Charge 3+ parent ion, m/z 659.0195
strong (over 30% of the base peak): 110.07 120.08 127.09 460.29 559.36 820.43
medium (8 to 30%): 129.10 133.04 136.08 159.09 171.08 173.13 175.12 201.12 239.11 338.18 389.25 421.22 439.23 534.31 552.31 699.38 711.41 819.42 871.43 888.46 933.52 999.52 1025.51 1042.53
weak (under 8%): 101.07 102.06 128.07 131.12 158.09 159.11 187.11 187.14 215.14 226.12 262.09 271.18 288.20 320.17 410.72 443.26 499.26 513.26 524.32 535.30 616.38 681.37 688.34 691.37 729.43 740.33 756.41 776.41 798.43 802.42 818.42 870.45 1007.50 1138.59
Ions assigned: y_1+ +R at 175.12 | y_2+ +L at 288.20 | y_3+ +T at 389.25 | y_4+ +A at 460.29 | y_5+ +V at 559.36 | y_7+ +C[+57.0215]T at 820.43 | y_7++ at 410.72 | y_8+ +L at 933.52 | b_2+ +SL at 201.12 | b_3+ +H at 338.18 | b_4+ +T at 439.23 | b_5+ +L at 552.31 | b_6+ +F at 699.38 | b_7+ +G at 756.41 | b_8+ +D at 871.43 | b_9+ +K[+43.0058] at 1042.53 | y_1-NH3+ at 158.09 | y_2-NH3+ at 271.18 | y_4-NH3+ at 443.26 | y_7-H2O+ at 802.42 | b_3-H2O+ at 320.17 | b_4-H2O+ at 421.22 | b_5-H2O+ at 534.31 | b_6-H2O+ at 681.37 | b_9-NH3+ at 1025.51 | b_9-NH3++ at 513.26 | b_10-NH3+ at 1138.59 | a_2+ at 173.13 | a_5+ at 524.32 | internal-TL-CO at 187.14 | internal-TL at 215.14 | internal-HT at 239.11 | internal-C[+57.0215]T at 262.09 | imm H at 110.07 | imm F at 120.08 | imm C(cam) at 133.04
Proposed peptide: SLHTLFGDK[+43.0058]LC[+57.0215]TVATLR
Probability: 90%
Mods: carbamylation on K9 and carbamidomethylation on C11
Chemical formula: C86H143N25O26S
Intensity explained: 69%
From protein: Albumin (ALB, P02768)
Location: 89-105
Organism: Homo sapiens
Observed mass: 1974.037 Da
Order not shown by the fragments: S1-L2, C11-T12

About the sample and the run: This one is from Homo sapiens. The digestion used trypsin. Instrument = Q Exactive; fragmentation = HCD.